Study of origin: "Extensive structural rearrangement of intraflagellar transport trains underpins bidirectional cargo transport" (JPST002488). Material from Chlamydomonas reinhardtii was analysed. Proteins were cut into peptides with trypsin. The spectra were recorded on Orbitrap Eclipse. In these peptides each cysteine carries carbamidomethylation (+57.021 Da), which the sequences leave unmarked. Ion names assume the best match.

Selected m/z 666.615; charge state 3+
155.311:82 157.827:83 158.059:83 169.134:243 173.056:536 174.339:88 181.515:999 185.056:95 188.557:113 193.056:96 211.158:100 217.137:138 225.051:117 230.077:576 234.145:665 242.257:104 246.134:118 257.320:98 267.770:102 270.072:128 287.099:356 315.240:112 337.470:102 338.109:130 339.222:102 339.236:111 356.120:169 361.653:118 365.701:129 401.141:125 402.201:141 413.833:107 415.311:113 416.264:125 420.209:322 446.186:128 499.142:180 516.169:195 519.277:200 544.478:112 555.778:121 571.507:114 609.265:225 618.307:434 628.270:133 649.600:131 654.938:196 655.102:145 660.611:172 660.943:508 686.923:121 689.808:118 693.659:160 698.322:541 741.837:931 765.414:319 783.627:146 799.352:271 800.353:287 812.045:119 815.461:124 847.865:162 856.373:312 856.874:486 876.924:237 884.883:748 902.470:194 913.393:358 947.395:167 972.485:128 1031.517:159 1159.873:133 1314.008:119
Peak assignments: 234.145 y2 +SK, 420.209 y4 +GE, 519.277 y5 +V, 765.414 y7 +VF, 902.470 y8 +H, 1031.517 y9 +E, 618.307 y11++ +GF, 698.322 y12++ +C, 741.837 y13++ +S, 799.352 y14++ +D, 856.373 y15++ +N, 884.883 y16++ +G, 913.393 y17++ +G, 609.265 y17+++, 628.270 y18+++ +G, 173.056 b2 +DG, 230.077 b3 +G, 287.099 b4 +G, 401.141 b5 +N, 516.169 b6 +D, 402.201 y4-H2O, 689.808 y12-NH3++, 847.865 y15-NH3++, 499.142 b6-NH3, 660.611 prec-H2O+++, 660.943 prec-NH3+++, 856.874 y15++ isotope
Best hit: DGGGNDSCGFEHVFVGESK
Assignment confidence: 0.99
Other candidates: none found
Modified residues: only the fixed ones
Chemical formula: C83H120N24O32S
Monoisotopic mass: 1996.8221 Da
Share of listed intensity explained: 58%
Bond coverage: 14 of 18
Source protein: EndoU domain-containing protein (CHLRE_14g631900v5, A8IUR4)
Observed mass: 1996.823 Da
Order not fixed by the main ion series: G9-F10, V13-F14, G16-E17, S18-K19